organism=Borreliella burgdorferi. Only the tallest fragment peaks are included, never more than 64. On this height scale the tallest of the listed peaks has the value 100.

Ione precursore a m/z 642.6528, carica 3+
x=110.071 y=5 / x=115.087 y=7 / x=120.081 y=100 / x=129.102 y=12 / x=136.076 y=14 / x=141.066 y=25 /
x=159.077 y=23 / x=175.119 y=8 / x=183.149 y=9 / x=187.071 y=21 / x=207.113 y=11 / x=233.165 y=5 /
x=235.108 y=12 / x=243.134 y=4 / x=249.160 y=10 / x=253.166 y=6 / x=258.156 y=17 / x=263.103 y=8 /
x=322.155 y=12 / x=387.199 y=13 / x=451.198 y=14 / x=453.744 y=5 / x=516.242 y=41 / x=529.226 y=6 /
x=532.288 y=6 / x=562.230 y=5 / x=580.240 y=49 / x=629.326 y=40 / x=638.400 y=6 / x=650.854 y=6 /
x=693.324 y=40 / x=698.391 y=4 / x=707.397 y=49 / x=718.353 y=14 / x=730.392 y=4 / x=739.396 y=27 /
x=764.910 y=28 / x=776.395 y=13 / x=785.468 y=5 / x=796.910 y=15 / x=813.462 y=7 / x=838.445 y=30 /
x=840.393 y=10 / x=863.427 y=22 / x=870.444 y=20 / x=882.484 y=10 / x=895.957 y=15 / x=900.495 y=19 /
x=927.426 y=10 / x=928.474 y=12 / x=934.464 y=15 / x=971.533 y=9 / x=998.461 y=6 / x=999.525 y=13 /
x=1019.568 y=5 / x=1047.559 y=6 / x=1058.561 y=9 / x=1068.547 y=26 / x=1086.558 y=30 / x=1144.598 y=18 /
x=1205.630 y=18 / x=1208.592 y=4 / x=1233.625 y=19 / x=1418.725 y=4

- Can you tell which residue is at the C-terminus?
  Arginine (R).

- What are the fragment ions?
  175.119: y1 +R | 322.155: y2 +M(+15.99) | 451.198: y3 +E | 580.240: y4 +E | 693.324: y5 +L | 840.393: y6 +F | 927.426: y7 +S | 998.461: y8 +A | 1208.592: y10 +PI | 739.396: y12^2+ +LR | 796.910: y13^2+ +D | 870.444: y14^2+ +F | 187.071: b2 +AD | 718.353: b6 | 999.525: b9 +PIA | 1086.558: b10 +S | 1233.625: b11 +F | 258.156: y2-CH4SO | 387.199: y3-CH4SO | 516.242: y4-CH4SO | 562.230: y4-H2O | 629.326: y5-CH4SO | 776.395: y6-CH4SO | 863.427: y7-CH4SO | 934.464: y8-CH4SO | 1047.559: y9-CH4SO | 1144.598: y10-CH4SO | 707.397: y12-CH4SO^2+ | 730.392: y12-H2O^2+ | 764.910: y13-CH4SO^2+ | 838.445: y14-CH4SO^2+ | 1068.547: b10-H2O | 159.077: a2 | 971.533: a9 | 1058.561: a10 | 1205.630: a11 | 207.113: int(SF-CO) | 235.108: int(SF) | 243.134: int(LE) | 263.103: int(DF) | 532.288: int(FDLR) | 120.081: immonium F

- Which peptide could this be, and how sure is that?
  ADFDLRPIASFLEEM(+15.99)R, confident, 99%